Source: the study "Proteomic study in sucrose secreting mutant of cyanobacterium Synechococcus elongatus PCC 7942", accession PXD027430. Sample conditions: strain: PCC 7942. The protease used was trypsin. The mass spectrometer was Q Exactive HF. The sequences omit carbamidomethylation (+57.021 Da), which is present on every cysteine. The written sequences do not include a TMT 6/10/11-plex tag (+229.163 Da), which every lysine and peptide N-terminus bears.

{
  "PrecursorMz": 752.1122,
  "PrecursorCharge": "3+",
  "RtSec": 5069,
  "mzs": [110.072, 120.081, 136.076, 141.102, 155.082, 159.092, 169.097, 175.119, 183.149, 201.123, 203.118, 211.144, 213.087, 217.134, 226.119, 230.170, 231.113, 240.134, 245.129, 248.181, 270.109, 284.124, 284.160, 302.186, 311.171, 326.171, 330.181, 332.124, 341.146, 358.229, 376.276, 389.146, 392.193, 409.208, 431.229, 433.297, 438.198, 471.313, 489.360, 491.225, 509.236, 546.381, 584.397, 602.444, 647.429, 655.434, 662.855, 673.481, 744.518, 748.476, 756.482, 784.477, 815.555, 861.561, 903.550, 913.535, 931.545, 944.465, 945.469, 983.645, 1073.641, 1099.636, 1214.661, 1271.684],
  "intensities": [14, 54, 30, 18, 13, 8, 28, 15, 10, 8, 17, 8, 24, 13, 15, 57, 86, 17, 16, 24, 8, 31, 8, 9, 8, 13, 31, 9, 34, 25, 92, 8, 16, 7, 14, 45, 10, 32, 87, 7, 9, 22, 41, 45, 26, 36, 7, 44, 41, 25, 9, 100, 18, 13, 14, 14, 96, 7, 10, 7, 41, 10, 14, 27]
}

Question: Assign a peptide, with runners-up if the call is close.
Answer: QIIAEFPADGPAAAAILK - 99%

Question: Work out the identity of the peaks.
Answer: y1 (376.276); y2 (489.360); y3 (602.444); y4 (673.481); y5 (744.518); y6 (815.555); y8 (983.645); b1 (358.229); b2 (471.313); b3 (584.397); b4 (655.434); b5 (784.477); b6 (931.545); b8 (1099.636); b9 (1214.661); b10 (1271.684); b6-H2O (913.535); a5 (756.482); a6 (903.550); int. PA-CO (141.102); int. GP (155.082); int. PA (169.097); int. FP-CO (217.134); int. GPA (226.119); int. PAA (240.134); int. FP (245.129); int. DGP (270.109); int. PAD (284.124); int. PAAA (311.171); int. PADG (341.146); int. PADGP (438.198); int. PADGPA (509.236); imm(F) (120.081); tag ion (230.170)

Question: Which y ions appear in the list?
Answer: y1, y2, y3, y4, y5, y6 and y8.